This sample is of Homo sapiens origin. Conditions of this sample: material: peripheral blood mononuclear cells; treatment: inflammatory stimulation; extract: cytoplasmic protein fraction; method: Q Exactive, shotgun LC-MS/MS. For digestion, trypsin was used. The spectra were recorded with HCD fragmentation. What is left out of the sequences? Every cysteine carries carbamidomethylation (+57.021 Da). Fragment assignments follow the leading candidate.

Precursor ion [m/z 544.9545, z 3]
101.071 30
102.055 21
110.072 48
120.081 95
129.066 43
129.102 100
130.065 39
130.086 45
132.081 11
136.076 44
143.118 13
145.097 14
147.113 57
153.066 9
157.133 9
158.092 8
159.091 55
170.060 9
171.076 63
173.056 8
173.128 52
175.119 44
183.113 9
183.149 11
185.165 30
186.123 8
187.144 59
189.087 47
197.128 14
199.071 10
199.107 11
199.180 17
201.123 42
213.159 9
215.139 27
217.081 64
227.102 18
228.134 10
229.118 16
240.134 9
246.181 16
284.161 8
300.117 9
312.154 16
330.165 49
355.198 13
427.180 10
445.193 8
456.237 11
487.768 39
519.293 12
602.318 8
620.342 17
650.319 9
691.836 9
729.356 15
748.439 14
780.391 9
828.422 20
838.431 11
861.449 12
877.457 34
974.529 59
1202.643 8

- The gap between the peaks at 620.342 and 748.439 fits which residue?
  It works out to 128.097, which fits lysine (K) (residue mass 128.095).

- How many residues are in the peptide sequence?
  The peptide has 14 residues.

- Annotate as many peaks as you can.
  102.055 (Imm-E); 129.102 (y1-H2O); 130.086 (y1-NH3); 147.113 (y1); 159.091 (Imm-W); 189.087 (a2); 199.071 (b2-H2O); 217.081 (b2); 246.181 (y2); 300.117 (b3-H2O); 312.154 (int(DTL-H2O)); 330.165 (int(DTL)); 355.198 (int(PEK)); 445.193 (int(DTLD)); 487.768 (y8++); 519.293 (y4); 620.342 (y5); 729.356 (int(PEKTSW)); 748.439 (y6); 974.529 (y8); 1202.643 (y10)

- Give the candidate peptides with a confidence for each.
  TDTLDLPEKTSWVK
Estimated probability: 99%